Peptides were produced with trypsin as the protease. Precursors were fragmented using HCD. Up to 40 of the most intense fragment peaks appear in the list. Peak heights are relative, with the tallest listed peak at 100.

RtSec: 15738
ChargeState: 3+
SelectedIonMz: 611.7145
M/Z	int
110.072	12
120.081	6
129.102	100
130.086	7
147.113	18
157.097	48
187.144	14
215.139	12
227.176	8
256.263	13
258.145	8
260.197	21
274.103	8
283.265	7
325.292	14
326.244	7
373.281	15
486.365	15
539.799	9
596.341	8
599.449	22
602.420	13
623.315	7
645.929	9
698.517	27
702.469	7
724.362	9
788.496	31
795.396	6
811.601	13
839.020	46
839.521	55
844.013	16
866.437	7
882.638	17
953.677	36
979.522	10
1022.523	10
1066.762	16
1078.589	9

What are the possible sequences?
(carb)-LTGDLSHLAAIVILLLK
Match probability: 0.99
Other candidates: none close

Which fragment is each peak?
110.072,immonium H
129.102,a1
130.086,y1-NH3
147.113,y1
157.097,b1
187.144,y3++
227.176,int(IL)
258.145,b2
260.197,y2
274.103,int(TGD)
326.244,int(IVI)
373.281,y3
486.365,y4
599.449,y5
645.929,y12++
698.517,y6
702.469,y13++
788.496,y15++
811.601,y7
839.020,y16++
839.521,y16++ isotope
844.013,b16++
882.638,y8
953.677,y9
1022.523,b10
1066.762,y10

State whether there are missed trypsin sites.
Zero missed sites.

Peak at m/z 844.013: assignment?
m/z 844.013, ion b16++, the first 16 residues (LTGDLSHLAAIVILLL), charge 2+.